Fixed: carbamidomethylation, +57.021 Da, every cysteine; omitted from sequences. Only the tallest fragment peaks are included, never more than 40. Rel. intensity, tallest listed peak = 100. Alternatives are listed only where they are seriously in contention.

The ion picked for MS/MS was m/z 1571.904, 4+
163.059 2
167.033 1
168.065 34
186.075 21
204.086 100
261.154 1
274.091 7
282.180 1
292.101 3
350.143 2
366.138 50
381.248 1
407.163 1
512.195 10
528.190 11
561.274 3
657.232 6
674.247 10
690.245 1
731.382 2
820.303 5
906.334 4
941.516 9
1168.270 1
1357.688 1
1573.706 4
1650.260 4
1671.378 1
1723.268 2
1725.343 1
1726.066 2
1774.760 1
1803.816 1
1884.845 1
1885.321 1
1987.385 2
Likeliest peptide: no reliable match
Neutral mass: 6283.587 Da

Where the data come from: Tissue samples come in paired C and N pieces from nine donors (G2–G10), possibly cancer and adjacent normal tissue. Plasma and RB samples were processed in triplicate with additional pretreatment variants (SMSC, RPR). Proteins were digested with trypsin. Precursors were fragmented using HCD.